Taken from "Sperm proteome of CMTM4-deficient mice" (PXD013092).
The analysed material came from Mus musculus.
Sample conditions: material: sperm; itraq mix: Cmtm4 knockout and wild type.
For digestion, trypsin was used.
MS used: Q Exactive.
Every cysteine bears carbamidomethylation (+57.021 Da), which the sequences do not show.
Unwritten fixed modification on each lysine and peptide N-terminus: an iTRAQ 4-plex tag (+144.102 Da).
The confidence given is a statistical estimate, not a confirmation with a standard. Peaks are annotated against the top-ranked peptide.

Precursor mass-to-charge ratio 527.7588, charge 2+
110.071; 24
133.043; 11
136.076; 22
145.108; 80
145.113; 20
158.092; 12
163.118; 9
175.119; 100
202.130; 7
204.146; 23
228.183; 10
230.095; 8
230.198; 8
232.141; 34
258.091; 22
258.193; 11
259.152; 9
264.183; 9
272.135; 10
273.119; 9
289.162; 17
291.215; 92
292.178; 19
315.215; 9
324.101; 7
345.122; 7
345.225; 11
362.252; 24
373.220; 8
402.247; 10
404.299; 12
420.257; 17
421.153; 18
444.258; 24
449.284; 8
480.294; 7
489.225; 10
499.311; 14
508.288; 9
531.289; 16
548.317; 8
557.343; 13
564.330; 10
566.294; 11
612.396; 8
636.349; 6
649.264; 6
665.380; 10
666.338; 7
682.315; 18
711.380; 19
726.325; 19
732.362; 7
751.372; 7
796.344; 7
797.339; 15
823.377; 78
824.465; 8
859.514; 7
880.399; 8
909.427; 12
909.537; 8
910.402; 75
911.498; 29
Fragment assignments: 133.043 -> C(cam) immonium, 136.076 -> Y immonium, 145.108 -> whole tag, 158.092 -> y1-NH3, 175.119 -> y1, 204.146 -> a1, 232.141 -> b1, 272.135 -> y2-H2O, 273.119 -> y2-NH3, 421.153 -> int. PCY, 489.225 -> b3, 566.294 -> y4, 649.264 -> int. PCYID, 726.325 -> y5, 823.377 -> y6, 880.399 -> b6
Putative peptide: SPCYIDR - 90%
Formula: C42[13C]3H71N12[15N]O14S
Monoisotopic mass: 1053.5035 Da
Error: -0.4 ppm
Share of listed intensity explained: 39%
Bond coverage: 4 of 6
Observed mass: 1053.503 Da